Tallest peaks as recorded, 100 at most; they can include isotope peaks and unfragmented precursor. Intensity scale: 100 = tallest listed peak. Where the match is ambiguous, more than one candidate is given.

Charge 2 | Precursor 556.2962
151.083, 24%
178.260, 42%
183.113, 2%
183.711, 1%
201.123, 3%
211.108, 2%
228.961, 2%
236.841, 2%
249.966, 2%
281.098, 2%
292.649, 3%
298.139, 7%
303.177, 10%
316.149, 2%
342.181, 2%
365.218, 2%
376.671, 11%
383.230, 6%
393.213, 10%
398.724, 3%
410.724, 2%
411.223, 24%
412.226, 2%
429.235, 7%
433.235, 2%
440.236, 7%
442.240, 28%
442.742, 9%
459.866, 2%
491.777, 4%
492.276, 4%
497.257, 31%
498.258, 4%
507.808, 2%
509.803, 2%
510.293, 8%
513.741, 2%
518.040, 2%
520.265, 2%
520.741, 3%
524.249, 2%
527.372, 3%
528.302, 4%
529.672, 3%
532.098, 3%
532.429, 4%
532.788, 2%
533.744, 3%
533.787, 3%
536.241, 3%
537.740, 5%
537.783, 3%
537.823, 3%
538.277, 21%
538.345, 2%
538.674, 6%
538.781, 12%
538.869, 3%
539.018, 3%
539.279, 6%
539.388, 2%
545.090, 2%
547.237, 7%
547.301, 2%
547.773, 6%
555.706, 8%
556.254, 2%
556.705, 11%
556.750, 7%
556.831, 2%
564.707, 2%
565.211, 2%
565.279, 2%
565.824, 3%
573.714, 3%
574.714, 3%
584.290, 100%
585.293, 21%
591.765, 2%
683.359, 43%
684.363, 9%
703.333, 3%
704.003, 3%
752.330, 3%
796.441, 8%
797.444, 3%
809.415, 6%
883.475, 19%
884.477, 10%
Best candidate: EVSLVSGHQR
How sure: 0.99
PTMs: none
Elemental formula: C46H78N16O16
Calculated monoisotopic mass: 1110.5782 Da
Precursor error: -0.3 ppm
Intensity explained: 57%
Bonds covered: 8 of 9
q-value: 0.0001
From protein: Ankyrin-1 (ANK1, P16157)
Protein positions: 1669-1678
Organism: Homo sapiens
Neutral mass: 1110.578 Da
Order taken from the database: Q9-R10
Labelled peaks:
y2+: 303.177
y3+: 440.236
y4+: 497.257
y5+: 584.290
y5++: 292.649
y6+: 683.359
y6++: 342.181
y7+: 796.441
y7++: 398.724
y8+: 883.475
y8++: 442.240
y9++: 491.777
b3+: 316.149
b4+: 429.235
b5+: 528.302
b8+: 809.415
y8-H2O++: 433.235
b2-H2O+: 211.108
b3-H2O+: 298.139
b4-H2O+: 411.223
b5-H2O+: 510.293
a2+: 201.123
b4-H2O+ iso1: 412.226
y8++ iso1: 442.742
y9++ iso1: 492.276
y4+ iso1: 498.258
y5+ iso1: 585.293
y6+ iso1: 684.363
y7+ iso1: 797.444
y8+ iso1: 884.477

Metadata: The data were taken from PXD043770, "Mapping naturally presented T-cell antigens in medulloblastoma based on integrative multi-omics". This one is from Homo sapiens. The sample: material: brain tumor tissue; clinical group: medulloblastoma; extract: HLA class I immunoprecipitation (W6/32). The samples were not digested with a protease. Peptides were fragmented with CID and the spectra were recorded on Orbitrap Fusion Lumos.